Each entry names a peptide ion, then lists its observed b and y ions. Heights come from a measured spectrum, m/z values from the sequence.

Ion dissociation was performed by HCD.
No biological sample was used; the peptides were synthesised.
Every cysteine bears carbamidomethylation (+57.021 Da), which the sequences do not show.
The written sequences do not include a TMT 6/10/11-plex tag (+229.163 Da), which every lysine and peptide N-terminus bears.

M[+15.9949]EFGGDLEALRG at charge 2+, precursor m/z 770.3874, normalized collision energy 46
658.388 <100> [y6+]
416.262 <54> [y4+]
1034.526 <24> [y10+]
887.458 <16> [y9+]
882.386 <15> [b6+]
1163.569 <14> [y11+]
232.140 <13> [y2+]
345.224 <11> [y3+]
830.437 <9> [y8+]
545.304 <8> [y5+]
773.415 <6> [y7+]
377.206 <5> [b1+]

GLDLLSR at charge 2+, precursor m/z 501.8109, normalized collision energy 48
515.303 <100> [b3+]
175.119 <36> [y1+]
488.319 <26> [y4+]
628.387 <16> [b4+]
287.192 <10> [b1+]
400.276 <10> [b2+]
262.151 <7> [y2+]
375.235 <4> [y3+]
603.346 <3> [y5+]
741.471 <1> [b5+]

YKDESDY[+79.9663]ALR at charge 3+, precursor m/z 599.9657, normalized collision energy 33
433.263 <100> [b3++]
598.814 <78> [b6++]
175.119 <65> [y1+]
602.270 <37> [y4+]
755.847 <36> [b8++]
812.389 <32> [b9++]
497.784 <27> [b4++]
720.328 <22> [b7++]
933.371 <15> [y7+]
804.329 <13> [y6+]
375.749 <9> [b2++]
393.234 <7> [b1+]
703.332 <7> [y9++]
541.300 <6> [b5++]
288.203 <5> [y2+]
717.297 <3> [y5+]
1048.398 <3> [y8+]
359.240 <2> [y3+]

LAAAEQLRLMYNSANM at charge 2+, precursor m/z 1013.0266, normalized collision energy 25
938.501 <100> [b15++]
881.480 <73> [b14++]
343.254 <54> [b1+]
414.291 <37> [b2+]
845.961 <34> [b13++]
485.328 <30> [b3+]
802.445 <30> [b12++]
685.408 <21> [b5+]
556.366 <20> [b4+]
264.101 <16> [y2+]
536.213 <16> [y5+]
699.277 <14> [y6+]
813.467 <14> [b6+]
926.551 <12> [b7+]
1326.776 <12> [b10+]
1340.645 <11> [y11+]
745.424 <10> [b11++]
663.892 <9> [b10++]
1099.502 <9> [y9+]
1212.586 <8> [y10+]
1540.725 <8> [y13+]
1082.652 <7> [b8+]
598.372 <6> [b9++]

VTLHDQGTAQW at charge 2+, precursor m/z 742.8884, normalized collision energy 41
543.370 <100> [b3+]
398.232 <61> [b5++]
430.286 <56> [b2+]
795.456 <35> [b5+]
490.772 <24> [b7++]
680.429 <22> [b4+]
462.261 <21> [b6++]
329.239 <19> [b1+]
205.097 <6> [y1+]
923.515 <5> [b6+]
980.536 <4> [b7+]
541.296 <3> [b8++]
576.814 <2> [b9++]
1081.584 <2> [b8+]
333.156 <1> [y2+]

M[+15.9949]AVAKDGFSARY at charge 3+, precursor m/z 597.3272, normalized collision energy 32
700.341 <100> [y6+]
707.388 <85> [y11++]
545.820 <45> [b6++]
671.869 <26> [y10++]
622.335 <16> [y9++]
647.865 <15> [b8++]
574.331 <14> [b7++]
691.381 <13> [b9++]
726.900 <12> [b10++]
815.368 <9> [y7+]
377.206 <8> [b1+]
182.081 <7> [y1+]
586.817 <7> [y8++]
488.307 <6> [b5++]
547.311 <6> [b3+]
409.219 <5> [y3+]
496.251 <4> [y4+]
338.182 <3> [y2+]
448.243 <3> [b2+]
643.320 <3> [y5+]

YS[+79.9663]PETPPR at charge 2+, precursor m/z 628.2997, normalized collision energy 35
696.367 <100> [y6+]
369.224 <72> [y3+]
470.272 <54> [y4+]
175.119 <38> [y1+]
560.232 <22> [b2+]
393.234 <18> [b1+]
272.172 <13> [y2+]
786.327 <11> [b4+]

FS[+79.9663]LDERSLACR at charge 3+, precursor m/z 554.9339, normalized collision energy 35
446.227 <100> [y7++]
381.706 <9> [y6++]
606.303 <7> [y5+]
175.119 <6> [y1+]
406.187 <4> [y3+]
519.271 <3> [y4+]
377.239 <2> [b1+]
560.282 <2> [y9++]
772.348 <2> [b4+]
335.150 <1> [y2+]
503.740 <1> [y8++]

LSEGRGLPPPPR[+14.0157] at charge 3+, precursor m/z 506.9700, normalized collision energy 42
471.782 <100> [b7++]
559.329 <85> [b3+]
343.254 <60> [b1+]
430.286 <53> [b2+]
588.828 <37> [y11++]
616.350 <37> [b4+]
577.346 <36> [y5+]
480.293 <27> [y4+]
189.135 <21> [y1+]
480.791 <17> [y9++]
415.240 <14> [b6++]
383.240 <13> [y3+]
386.729 <11> [b5++]
520.309 <11> [b8++]
289.176 <10> [y5++]
240.650 <9> [y4++]
568.835 <9> [b9++]
747.451 <8> [y7+]
545.312 <5> [y10++]
617.361 <5> [b10++]
286.187 <4> [y2+]
452.280 <4> [y8++]
690.430 <2> [y6+]
192.124 <1> [y3++]

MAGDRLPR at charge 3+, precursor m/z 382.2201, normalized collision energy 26
271.182 <100> [y4++]
604.296 <53> [b4+]
380.702 <48> [b5++]
272.172 <36> [y2+]
437.244 <27> [b6++]
175.119 <26> [y1+]
385.256 <25> [y3+]
432.248 <16> [b2+]
489.269 <15> [b3+]
361.211 <11> [b1+]
485.771 <10> [b7++]
392.725 <9> [y7++]
136.589 <3> [y2++]
357.206 <3> [y6++]
193.132 <2> [y3++]
328.696 <2> [y5++]
541.357 <2> [y4+]

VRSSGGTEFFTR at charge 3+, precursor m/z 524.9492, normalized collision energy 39
502.272 <100> [b8++]
175.119 <59> [y1+]
575.806 <55> [b9++]
570.303 <50> [y4+]
699.346 <27> [y5+]
423.235 <26> [y3+]
243.174 <19> [b2++]
649.341 <17> [b10++]
276.167 <13> [y2+]
699.864 <13> [b11++]
1003.537 <13> [b8+]
437.751 <9> [b7++]
329.239 <8> [b1+]
914.437 <7> [y8+]
800.394 <6> [y6+]
1001.469 <5> [y9+]
1088.501 <4> [y10+]
286.690 <3> [b3++]
330.206 <3> [b4++]
387.227 <3> [b6++]
622.805 <3> [y11++]
1150.605 <3> [b9+]
773.447 <2> [b6+]
874.494 <2> [b7+]
285.655 <1> [y4++]
358.716 <1> [b5++]

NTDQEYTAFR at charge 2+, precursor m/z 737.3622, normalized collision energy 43
175.119 <100> [y1+]
560.288 <95> [b3+]
817.389 <75> [b5+]
914.437 <53> [y7+]
688.346 <50> [b4+]
344.213 <49> [b1+]
657.336 <34> [y5+]
393.224 <16> [y3+]
445.261 <16> [b2+]
980.452 <14> [b6+]
322.187 <12> [y2+]
494.272 <11> [y4+]
1130.511 <9> [y9+]
1081.500 <8> [b7+]
1299.605 <8> [b9+]
1029.464 <6> [y8+]
786.378 <5> [y6+]
1152.537 <4> [b8+]

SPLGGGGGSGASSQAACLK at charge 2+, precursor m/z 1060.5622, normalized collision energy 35
376.276 <100> [y1+]
317.202 <94> [b1+]
649.390 <47> [y3+]
902.465 <44> [y18++]
791.465 <41> [y5+]
720.428 <40> [y4+]
1803.922 <36> [y18+]
1093.587 <35> [y8+]
489.360 <34> [y2+]
1006.555 <28> [y7+]
527.339 <26> [b3+]
1027.537 <26> [b11+]
584.361 <23> [b4+]
1221.646 <21> [y10+]
1329.660 <21> [b14+]
812.446 <20> [b8+]
899.478 <19> [b9+]
956.500 <17> [b10+]
1593.785 <17> [y16+]
641.382 <15> [b5+]
919.523 <14> [y6+]
1400.697 <14> [b15+]
698.403 <13> [b6+]
1114.569 <13> [b12+]
1471.734 <13> [b16+]
1631.765 <12> [b17+]
755.425 <10> [b7+]
1479.742 <10> [y14+]